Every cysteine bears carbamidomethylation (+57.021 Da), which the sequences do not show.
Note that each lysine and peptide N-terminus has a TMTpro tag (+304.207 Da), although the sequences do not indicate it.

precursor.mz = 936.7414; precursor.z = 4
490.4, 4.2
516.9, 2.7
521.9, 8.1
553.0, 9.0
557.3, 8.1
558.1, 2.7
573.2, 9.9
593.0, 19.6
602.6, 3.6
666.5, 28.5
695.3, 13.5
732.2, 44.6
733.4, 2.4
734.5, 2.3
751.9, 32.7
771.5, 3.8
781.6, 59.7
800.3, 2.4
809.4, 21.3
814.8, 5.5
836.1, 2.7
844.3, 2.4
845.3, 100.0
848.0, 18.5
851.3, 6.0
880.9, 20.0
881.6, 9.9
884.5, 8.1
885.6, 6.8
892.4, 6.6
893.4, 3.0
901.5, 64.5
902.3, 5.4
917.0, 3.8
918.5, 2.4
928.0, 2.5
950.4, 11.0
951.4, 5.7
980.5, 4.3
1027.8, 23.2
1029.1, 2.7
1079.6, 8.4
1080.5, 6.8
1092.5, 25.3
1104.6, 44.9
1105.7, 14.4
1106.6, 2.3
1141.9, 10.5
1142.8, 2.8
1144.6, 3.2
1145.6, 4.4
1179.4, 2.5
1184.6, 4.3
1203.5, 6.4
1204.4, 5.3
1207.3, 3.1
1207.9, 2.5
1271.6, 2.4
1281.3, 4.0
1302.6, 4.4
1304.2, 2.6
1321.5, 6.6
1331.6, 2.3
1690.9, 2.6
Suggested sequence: ALQDPNVAAFMVEPIQGEAGVVVPDPGYLMGVR
Est. probability: 90%
Close rivals: none close
Mods: only the fixed ones
Chemical formula: C162[13C]7H268N40[15N]2O49S2
Calculated monoisotopic mass: 3742.9387 Da
Protein's organism: Homo sapiens
Peaks accounted for:
  521.9 b(7)++
  553.0 y(10)++
  557.3 y(5)-H2O or b(8)++
  593.0 b(9)++
  666.5 b(10)++
  732.2 b(11)++ or b(4)
  781.6 b(12)++
  892.4 y(8)
  893.4 y(8) 13C
  1027.8 y(20)++
  1092.5 y(21)++
  1104.6 y(10)
  1105.7 y(10) 13C
  1141.9 y(22)++
  1184.6 b(9)
  1203.5 y(11)
  1204.4 y(11) 13C
  1207.3 y(23)++
  1302.6 y(12)
  1331.6 b(10)
  1690.9 b(13)

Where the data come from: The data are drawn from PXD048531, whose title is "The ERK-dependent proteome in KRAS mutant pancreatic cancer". The sample was obtained from Homo sapiens. Experimental condition: material: cultured cells; health: pancreatic ductal adenocarcinoma (KRAS mutant); extract: total peptides (global proteome); multiplexed conditions: SCH772984 1 uM vs vehicle (DMSO), 1 h and 24 h; fraction: 8. Peptides were generated by digestion with trypsin. Instrument used: Orbitrap Fusion Lumos. Fragmentation used: CID. Fragment m/z values are accurate only to about 0.5.